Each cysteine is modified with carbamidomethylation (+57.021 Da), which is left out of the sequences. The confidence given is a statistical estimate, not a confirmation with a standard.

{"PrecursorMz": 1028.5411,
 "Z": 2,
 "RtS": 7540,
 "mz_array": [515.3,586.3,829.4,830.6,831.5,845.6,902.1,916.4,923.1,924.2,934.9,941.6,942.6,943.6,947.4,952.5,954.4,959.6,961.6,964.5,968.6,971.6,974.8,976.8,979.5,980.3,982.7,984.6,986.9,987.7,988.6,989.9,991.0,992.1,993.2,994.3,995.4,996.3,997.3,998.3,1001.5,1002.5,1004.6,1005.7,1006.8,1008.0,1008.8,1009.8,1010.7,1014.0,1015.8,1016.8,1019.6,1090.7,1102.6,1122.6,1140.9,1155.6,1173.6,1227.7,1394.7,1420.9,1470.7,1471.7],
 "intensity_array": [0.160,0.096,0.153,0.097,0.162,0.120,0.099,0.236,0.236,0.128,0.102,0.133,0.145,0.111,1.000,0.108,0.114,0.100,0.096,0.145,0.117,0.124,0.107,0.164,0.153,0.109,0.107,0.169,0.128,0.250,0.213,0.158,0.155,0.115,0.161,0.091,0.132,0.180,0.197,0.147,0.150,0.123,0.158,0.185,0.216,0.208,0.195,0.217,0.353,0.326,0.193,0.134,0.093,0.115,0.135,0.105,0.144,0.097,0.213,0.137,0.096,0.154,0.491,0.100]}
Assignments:
515.3  y4
586.3  b5
829.4  y8
830.6  y8 iso1
916.4  y9
1019.6  precursor-H2O 2+
1102.6  y11
1122.6  b11-H2O
1155.6  y12-H2O
1173.6  y12
1227.7  b12
1470.7  y15
1471.7  y15 iso1
Peptide call: LMDILPTVASVSGGSLPQDR [90%]
Modified residues: none
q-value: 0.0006
Organism: Homo sapiens
Neutral mass: 2055.068 Da
Specificity: one end was not made by the enzyme
Residues the ladder does not order: L1-L5, P6-V8, S10-V11, G13-L16, P17-R20

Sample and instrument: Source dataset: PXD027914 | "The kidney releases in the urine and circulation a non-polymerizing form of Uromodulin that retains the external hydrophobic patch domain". Taxonomy: Homo sapiens. Sample details: method: Orbitrap Fusion Lumos, trypsin digest, CID. The digestion used trypsin. Spectra were acquired by CID fragmentation. MS2 resolution: low (0.5 m/z tolerance).